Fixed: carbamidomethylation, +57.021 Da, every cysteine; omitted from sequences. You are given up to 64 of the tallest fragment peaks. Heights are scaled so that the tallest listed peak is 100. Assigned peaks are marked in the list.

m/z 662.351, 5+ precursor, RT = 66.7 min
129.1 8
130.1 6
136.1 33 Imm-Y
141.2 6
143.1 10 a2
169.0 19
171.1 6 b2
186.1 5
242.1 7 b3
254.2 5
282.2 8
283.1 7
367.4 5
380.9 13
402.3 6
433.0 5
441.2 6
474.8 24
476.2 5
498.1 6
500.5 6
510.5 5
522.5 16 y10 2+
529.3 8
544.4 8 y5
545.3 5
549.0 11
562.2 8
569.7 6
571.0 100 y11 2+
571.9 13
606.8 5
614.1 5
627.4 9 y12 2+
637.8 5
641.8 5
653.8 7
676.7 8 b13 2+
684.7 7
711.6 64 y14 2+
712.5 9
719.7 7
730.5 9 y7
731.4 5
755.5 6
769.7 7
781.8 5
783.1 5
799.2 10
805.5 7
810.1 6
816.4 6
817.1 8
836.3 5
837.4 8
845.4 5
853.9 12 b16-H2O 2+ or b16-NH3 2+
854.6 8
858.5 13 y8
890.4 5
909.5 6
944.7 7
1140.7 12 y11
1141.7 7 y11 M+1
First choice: AVAAYLKDHPAVDWVSYPALPGQKGEALANR
Reliability: high
Could also be: none in contention
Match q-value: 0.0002
Measured neutral mass: 3306.719 Da
Stretches of unproven order: A1-V2, A4-D13, W14-Y17, P18-A19, G22-Q23, G25-E26, A27-R31

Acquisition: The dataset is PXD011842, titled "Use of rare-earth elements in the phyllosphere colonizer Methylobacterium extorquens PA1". Material from Methylorubrum extorquens PA1 was analysed. Conditions of this sample: strain: PA1; material: bacterial cells. Cleavage enzyme: trypsin. Mass spectrometer: Orbitrap Fusion. Fragmentation method: HCD. Fragment m/z values are accurate only to about 0.5.